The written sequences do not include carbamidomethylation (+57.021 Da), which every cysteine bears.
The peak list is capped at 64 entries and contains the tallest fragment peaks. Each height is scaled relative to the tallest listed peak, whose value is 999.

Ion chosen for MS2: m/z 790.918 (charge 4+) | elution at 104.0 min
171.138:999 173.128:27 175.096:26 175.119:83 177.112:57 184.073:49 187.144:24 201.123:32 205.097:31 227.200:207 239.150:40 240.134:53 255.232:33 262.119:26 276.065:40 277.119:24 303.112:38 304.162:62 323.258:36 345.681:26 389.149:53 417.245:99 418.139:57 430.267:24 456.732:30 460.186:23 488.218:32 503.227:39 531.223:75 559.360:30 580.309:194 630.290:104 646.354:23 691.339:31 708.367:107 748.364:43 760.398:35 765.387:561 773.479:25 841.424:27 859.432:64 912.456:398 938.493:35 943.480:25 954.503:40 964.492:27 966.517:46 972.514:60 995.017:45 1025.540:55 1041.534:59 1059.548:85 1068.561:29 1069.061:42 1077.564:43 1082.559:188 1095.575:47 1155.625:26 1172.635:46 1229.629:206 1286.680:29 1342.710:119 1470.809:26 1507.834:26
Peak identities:
765.387	y6
912.456	y7
1229.629	y10
580.309	y4
1082.559	y9
1342.710	y11
708.367	y5
630.290	b6
417.245	y3
1059.548	b10
175.119	y1
531.223	b5
859.432	b8
304.162	y2
972.514	b9
1041.534	b10-H2O
418.139	b4
1025.540	y8
389.149	CDL internal
1172.635	b11
966.517	b17++
995.017	y16++
748.364	y6-NH3
1069.061	b19++ isotope
276.065	CD internal
954.503	b9-H2O
503.227	a5
303.112	b3
201.123	LS internal
488.218	CDLV internal
205.097	FG internal
691.339	y5-NH3
456.732	y7++
1068.561	b19++
1286.680	b12
841.424	b8-H2O
173.128	LS-CO internal
262.119	NF internal
1470.809	y12
345.681	y5-H2O++
277.119	FE internal
430.267	KTLS internal
460.186	ACDL internal
Ranked matches: {"AACDLVKTLSINFEQKIFGIFGQYLER": "99%"}
Modifications: only the fixed ones
Theoretical neutral mass: 3159.6427 Da
Explained intensity: 65%
Bond coverage: 21 of 26
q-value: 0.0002
Taxon: Drosophila melanogaster

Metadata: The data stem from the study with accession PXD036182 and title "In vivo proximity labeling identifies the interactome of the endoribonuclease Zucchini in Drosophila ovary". Sample source (organism): Drosophila melanogaster. The peptides come from proteins digested with trypsin. How were the spectra acquired? On Orbitrap Eclipse, using HCD.